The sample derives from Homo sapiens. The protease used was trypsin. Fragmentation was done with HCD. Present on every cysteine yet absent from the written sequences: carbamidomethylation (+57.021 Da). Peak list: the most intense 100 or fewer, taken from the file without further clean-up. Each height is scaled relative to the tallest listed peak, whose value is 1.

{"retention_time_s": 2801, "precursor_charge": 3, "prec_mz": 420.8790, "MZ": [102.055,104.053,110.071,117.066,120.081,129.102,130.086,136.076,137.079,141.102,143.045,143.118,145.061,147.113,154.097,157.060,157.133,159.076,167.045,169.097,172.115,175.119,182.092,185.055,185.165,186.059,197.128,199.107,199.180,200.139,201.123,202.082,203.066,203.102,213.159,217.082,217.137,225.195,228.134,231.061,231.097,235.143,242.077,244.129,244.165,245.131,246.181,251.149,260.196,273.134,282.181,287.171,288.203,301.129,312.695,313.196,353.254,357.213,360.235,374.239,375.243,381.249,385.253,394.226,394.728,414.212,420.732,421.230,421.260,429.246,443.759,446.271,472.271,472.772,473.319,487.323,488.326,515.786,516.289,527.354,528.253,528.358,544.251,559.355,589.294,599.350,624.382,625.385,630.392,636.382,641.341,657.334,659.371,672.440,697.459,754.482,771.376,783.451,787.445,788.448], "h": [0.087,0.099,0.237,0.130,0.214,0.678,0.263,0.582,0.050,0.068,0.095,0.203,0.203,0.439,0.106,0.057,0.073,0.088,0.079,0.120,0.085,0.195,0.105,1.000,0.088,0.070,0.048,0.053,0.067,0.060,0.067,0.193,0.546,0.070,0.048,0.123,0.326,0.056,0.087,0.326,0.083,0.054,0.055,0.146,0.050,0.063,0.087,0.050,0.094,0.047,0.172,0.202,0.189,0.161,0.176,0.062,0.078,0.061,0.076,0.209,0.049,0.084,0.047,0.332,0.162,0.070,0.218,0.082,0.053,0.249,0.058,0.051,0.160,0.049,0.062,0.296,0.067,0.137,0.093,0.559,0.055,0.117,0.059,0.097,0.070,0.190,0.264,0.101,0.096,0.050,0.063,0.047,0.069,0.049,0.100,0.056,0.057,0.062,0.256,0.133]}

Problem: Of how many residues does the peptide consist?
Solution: 11 residues long.

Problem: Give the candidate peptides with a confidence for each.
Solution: DDSGVYHINLK (99%)

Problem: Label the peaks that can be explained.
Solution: 110.071 imm. H, 129.102 y1-H2O, 130.086 y1-NH3, 136.076 imm. Y, 137.079 imm. Y M+1, 147.113 y1, 203.066 a2, 231.061 b2, 244.129 internal SGV, 244.165 y4++, 260.196 y2, 312.695 y5++, 313.196 y5++ M+1, 357.213 y3-NH3, 374.239 y3, 375.243 y3 M+1, 394.226 y6++, 394.728 y6++ M+1, 414.212 internal YHI, 443.759 y7++, 472.271 y8++, 472.772 y8++ M+1, 487.323 y4, 488.326 y4 M+1, 515.786 y9++, 516.289 y9++ M+1, 528.253 internal YHIN, 624.382 y5, 625.385 y5 M+1, 787.445 y6, 788.448 y6 M+1

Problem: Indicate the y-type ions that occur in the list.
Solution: y1, y2, y3, y4, y5, y6, y7, y8 and y9.

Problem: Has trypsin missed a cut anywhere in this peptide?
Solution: Zero missed sites.

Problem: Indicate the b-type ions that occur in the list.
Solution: b2.

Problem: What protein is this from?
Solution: Myosin-binding protein C, slow-type (MYBPC1, Q00872), residues 592 to 602.